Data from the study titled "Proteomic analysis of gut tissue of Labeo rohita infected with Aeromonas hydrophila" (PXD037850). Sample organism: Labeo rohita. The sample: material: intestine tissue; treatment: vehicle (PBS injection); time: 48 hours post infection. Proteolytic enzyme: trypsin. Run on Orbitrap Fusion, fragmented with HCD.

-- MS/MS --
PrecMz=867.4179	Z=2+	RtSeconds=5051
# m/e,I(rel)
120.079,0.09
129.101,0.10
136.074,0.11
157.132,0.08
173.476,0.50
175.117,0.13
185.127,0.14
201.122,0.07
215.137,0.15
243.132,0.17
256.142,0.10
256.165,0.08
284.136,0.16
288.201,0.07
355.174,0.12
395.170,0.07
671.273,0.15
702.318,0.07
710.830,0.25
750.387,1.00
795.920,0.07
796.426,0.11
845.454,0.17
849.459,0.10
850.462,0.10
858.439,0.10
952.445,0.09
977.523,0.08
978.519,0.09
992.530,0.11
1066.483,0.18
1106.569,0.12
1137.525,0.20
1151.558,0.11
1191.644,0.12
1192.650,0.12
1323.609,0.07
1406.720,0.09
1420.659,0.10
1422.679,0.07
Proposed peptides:
  LAEPWANSDPPFSFR (firm)
Modified residues: none
Formula: C81H112N20O23
Monoisotopic mass: 1732.8209 Da
Error: +0.2 ppm
Backbone bonds with an ion: 8 of 14
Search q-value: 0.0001
Protein: Integrin beta (ROHU_036626, A0A498N603)
Location: 155-169
Assigned peaks: 120.079 imm F; 157.132 a2; 175.117 y1; 185.127 b2; 256.142 internal-PW-CO; 284.136 internal-PW; 355.174 internal-PWA; 671.273 internal-PWANSD; 702.318 y12-NH3++; 710.830 y12++; 750.387 y6; 952.445 y8; 1066.483 y9; 1137.525 y10; 1323.609 y11; 1420.659 y12